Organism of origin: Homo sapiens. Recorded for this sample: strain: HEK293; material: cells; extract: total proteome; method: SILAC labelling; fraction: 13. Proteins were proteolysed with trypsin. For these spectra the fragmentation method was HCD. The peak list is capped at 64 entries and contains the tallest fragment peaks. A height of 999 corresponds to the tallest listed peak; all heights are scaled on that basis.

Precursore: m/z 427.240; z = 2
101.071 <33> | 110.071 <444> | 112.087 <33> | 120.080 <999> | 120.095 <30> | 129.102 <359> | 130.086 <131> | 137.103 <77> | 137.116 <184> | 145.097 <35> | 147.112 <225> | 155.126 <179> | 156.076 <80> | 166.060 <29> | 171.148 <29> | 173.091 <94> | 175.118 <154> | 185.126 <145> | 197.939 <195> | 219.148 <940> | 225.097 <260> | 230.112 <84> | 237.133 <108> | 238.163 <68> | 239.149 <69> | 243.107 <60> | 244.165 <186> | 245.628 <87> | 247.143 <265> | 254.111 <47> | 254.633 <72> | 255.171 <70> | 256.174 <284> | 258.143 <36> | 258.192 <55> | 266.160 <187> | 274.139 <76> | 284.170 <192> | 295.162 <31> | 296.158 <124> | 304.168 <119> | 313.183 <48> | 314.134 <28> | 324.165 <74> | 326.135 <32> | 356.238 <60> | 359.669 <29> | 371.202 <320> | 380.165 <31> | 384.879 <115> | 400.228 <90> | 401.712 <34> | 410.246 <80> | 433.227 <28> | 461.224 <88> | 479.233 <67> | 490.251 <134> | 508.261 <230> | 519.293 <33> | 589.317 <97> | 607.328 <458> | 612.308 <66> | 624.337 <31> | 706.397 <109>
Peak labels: 120.08 -> immonium F, 219.15 -> a2, 607.33 -> y5, 110.07 -> immonium H, 129.10 -> y1-18, 371.20 -> y3, 247.14 -> b2, 225.10 -> internal HS, 508.26 -> y4, 147.11 -> y1, 284.17 -> y2, 266.16 -> y2-18, 490.25 -> y4-18, 130.09 -> y1-17, 304.17 -> y5(2+), 706.40 -> y6, 237.13 -> internal VH, 589.32 -> y5-18, 461.22 -> internal VHSH, 245.63 -> y4-18(2+), 324.17 -> internal VHS, 254.63 -> y4(2+), 295.16 -> y5-18(2+)
Proposed sequence: FVVHSHK
Match probability: 0.90
Formula: C40H60N12O9
Calculated mass: 852.4606 Da
Protein match: Ski oncogene (SKI, P12755)
Position in protein: 259-265
Measured neutral mass: 852.465 Da
Order not shown by the fragments: none